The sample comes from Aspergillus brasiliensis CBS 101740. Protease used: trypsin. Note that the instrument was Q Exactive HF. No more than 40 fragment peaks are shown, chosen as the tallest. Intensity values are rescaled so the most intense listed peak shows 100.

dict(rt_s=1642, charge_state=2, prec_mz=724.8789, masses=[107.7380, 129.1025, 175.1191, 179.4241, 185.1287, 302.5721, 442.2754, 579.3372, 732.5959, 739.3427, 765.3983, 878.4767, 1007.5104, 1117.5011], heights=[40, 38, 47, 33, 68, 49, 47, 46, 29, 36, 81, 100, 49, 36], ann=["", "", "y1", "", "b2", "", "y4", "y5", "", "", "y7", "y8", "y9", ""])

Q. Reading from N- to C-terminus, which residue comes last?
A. R = arginine.

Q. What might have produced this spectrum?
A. IAEQEIGEHPLGR (0.99)

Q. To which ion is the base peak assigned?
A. Peak m/z 878.4767 -> y8: the last 8 residues (IGEHPLGR), charge 1+.

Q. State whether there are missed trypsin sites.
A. The peptide contains none.

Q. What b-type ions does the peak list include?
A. b2.

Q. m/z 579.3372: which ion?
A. m/z 579.3372: y5, the last 5 residues (HPLGR), charge 1+.